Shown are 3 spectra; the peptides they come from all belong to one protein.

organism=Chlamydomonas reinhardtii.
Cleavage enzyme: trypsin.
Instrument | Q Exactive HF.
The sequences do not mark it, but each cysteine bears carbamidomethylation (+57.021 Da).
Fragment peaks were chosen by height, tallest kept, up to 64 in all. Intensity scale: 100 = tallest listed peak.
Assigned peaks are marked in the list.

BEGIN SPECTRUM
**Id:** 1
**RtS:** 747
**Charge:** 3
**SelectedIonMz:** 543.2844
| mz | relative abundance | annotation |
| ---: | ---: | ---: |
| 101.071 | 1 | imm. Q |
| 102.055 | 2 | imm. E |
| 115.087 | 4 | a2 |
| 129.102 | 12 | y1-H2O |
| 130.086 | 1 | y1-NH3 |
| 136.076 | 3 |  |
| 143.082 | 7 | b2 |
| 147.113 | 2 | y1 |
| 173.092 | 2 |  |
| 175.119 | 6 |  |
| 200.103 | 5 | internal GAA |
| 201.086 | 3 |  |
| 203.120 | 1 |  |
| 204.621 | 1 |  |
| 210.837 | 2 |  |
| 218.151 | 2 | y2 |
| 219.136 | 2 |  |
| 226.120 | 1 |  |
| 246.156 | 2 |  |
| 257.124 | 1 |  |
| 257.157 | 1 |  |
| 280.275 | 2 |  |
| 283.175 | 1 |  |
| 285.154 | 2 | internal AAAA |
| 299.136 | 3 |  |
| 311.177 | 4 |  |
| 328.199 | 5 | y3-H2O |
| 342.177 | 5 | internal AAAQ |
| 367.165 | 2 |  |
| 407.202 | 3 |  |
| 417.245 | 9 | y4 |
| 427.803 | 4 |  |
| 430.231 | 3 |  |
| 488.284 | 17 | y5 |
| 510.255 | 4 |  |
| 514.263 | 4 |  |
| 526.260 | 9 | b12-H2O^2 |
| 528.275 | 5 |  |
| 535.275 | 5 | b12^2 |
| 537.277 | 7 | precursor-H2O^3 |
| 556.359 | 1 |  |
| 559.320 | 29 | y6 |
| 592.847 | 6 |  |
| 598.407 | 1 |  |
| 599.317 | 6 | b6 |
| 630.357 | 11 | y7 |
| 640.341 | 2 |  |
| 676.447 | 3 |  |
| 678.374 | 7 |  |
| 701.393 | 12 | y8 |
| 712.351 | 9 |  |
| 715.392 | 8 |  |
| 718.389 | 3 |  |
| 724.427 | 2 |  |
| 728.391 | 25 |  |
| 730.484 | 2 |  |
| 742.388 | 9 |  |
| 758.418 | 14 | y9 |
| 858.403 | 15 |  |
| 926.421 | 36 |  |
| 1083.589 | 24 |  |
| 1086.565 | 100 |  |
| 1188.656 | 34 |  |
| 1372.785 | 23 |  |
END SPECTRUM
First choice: AAEAQKAAEGAAAAAQAK - 0.99

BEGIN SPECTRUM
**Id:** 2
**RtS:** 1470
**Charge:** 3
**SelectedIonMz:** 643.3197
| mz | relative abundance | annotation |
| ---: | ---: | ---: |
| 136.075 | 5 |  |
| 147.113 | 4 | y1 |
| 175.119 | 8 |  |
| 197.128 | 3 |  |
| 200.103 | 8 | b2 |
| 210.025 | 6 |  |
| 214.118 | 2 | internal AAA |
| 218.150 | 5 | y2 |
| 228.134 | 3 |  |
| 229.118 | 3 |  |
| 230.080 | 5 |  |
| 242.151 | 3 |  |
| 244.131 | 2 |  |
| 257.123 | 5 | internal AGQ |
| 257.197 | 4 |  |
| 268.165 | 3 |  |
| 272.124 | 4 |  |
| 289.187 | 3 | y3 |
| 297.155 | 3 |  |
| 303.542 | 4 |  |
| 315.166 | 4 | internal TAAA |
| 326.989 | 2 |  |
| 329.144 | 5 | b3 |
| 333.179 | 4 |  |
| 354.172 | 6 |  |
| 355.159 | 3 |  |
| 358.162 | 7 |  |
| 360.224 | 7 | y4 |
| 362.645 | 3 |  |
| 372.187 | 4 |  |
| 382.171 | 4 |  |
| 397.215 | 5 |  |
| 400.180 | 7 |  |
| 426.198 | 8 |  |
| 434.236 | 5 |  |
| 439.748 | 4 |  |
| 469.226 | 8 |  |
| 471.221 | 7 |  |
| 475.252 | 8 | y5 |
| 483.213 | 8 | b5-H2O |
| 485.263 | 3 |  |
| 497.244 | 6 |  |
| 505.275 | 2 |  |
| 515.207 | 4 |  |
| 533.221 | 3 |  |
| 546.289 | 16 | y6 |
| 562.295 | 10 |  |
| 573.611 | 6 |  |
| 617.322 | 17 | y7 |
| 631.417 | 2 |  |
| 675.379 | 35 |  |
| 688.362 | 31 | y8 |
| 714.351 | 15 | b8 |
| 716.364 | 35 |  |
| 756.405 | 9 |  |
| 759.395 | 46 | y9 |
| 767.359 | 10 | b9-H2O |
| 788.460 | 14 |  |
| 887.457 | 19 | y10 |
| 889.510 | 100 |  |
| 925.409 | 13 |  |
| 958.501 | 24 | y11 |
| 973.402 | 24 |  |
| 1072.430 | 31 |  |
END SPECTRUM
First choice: AQETAAAAAGQAQAAAADAAAK - 0.95

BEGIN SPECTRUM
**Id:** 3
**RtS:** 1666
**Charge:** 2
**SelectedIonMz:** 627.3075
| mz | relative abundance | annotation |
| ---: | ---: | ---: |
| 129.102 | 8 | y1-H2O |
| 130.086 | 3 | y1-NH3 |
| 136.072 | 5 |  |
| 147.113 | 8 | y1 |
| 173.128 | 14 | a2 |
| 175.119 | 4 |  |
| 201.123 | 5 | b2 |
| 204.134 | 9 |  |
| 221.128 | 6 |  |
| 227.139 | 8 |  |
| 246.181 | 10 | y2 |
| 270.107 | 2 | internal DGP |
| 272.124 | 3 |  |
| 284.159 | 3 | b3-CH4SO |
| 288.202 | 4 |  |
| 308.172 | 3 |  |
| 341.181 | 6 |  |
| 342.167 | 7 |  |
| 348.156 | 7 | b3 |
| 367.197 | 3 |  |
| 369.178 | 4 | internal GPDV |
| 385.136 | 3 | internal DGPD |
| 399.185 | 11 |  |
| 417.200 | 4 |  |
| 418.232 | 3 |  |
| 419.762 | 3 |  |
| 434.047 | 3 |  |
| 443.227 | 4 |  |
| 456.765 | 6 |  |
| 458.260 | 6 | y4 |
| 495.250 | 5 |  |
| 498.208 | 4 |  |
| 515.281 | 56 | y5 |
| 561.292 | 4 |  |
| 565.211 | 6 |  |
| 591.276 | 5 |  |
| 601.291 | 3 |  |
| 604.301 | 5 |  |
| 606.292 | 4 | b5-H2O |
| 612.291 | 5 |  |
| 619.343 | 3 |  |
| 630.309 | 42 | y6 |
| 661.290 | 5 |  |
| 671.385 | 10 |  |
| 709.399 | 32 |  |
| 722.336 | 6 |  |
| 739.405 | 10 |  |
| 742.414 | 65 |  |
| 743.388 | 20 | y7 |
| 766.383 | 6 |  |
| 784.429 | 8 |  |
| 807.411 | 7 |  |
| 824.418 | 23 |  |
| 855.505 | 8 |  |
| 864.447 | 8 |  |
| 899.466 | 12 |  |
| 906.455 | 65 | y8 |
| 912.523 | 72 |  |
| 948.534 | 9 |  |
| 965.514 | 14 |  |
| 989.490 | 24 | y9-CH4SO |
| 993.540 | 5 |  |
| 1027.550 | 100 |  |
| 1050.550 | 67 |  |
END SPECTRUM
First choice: SLM[Oxidation]YLDGPDVK - 0.99

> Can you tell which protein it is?
ADP-ribosylglycohydrolase (CHLRE_11g477950v5, A0A2K3D8I0).

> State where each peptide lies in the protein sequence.
SLMYLDGPDVK (239-249), AAEAQKAAEGAAAAAQAK (598-615), AQETAAAAAGQAQAAAADAAAK (830-851).

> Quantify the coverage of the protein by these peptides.
51 of 1011 residues, which is 5%.